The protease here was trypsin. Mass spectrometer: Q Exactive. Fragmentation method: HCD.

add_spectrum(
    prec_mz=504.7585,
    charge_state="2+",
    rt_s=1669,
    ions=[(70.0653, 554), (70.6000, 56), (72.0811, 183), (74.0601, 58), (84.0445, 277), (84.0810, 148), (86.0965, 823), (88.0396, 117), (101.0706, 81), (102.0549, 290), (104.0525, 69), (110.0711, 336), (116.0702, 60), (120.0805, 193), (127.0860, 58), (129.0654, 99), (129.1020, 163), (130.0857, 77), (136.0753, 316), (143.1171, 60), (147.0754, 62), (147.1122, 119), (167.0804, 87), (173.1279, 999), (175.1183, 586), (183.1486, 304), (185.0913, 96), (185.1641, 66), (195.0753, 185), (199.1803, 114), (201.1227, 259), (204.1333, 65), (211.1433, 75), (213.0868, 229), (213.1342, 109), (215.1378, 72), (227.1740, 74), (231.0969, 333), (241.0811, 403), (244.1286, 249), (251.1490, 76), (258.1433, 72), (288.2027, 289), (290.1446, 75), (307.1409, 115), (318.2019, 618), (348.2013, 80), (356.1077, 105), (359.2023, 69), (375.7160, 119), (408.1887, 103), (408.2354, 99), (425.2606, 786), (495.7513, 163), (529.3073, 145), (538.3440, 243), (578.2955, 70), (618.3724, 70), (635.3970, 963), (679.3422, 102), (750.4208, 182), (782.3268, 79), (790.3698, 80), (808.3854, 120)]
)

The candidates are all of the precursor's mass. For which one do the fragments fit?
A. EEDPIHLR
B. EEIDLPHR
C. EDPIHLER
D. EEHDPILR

A. For the b and y ions, the match counts are 8 for A, 3 for B, 1 for C and 4 for D.

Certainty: near certain
Identified fragments:
ion	m/z
P immonium	70.0653
E-H2O immonium	84.0445
L/I immonium	86.0965
D immonium	88.0396
a1	102.0549
H immonium	110.0711
y1	175.1183
int PI-CO	183.1486
int DP-CO	185.0913
int PI	211.1433
int DP	213.0868
a2	231.0969
b2-H2O	241.0811
int IH	251.1490
y2	288.2027
y5^2	318.2019
int PIH	348.2013
b3-H2O	356.1077
y6^2	375.7160
y3-NH3	408.2354
y3	425.2606
prec-H2O^2	495.7513
y4	538.3440
y5-NH3	618.3724
y5	635.3970
y6	750.4208